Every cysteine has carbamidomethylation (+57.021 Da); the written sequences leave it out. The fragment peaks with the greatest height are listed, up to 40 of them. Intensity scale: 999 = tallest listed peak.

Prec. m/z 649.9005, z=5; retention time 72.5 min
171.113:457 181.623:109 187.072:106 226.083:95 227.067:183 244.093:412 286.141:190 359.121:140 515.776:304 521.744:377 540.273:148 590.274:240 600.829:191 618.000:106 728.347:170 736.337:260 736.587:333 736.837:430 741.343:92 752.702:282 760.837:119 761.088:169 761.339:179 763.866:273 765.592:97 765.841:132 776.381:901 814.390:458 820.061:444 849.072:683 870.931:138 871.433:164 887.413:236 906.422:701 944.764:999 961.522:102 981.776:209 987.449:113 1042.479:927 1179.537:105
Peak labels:
540.273,y4
1042.479,y8
521.744,y8(2+)
1179.537,y9
590.274,y9(2+)
728.347,y11(2+)
763.866,y12(2+)
814.390,y13(2+)
870.931,y14(2+)
752.702,y18(3+)
776.381,y19(3+)
820.061,y20(3+)
849.072,y21(3+)
887.413,y22(3+)
906.422,y23(3+)
944.764,y24(3+)
987.449,y25(3+)
171.113,b2
286.141,b3
187.072,int. AD
244.093,int. DQ
359.121,int. DQD
871.433,y14(2+) isotope
First choice: VADQDGDSMATREELTAYLHPEEFPHMR
Reliability: confident
Could also be: none
Elemental formula: C138H209N39O48S2; Theoretical neutral mass: 3244.4554 Da; Matched intensity: 74%; Bonds covered: 16 of 27; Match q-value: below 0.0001; Order taken from the database: V1-A2, T11-E14, Y18-L19, P21-F24, P25-R28

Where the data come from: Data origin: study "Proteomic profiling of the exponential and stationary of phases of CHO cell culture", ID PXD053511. Biological source: Cricetulus griseus. Sample conditions: strain: CHO-K1GS (non-antibody producing); material: cell pellet; medium: CD FortiCHO with 4 mM L-glutamine; treatment: cycloheximide before harvest; dose: 100 µg/ml for 5 min; time: 96 h (exponential phase). The proteins had been digested by trypsin. Instrument used: Orbitrap Eclipse. Fragmentation used: HCD.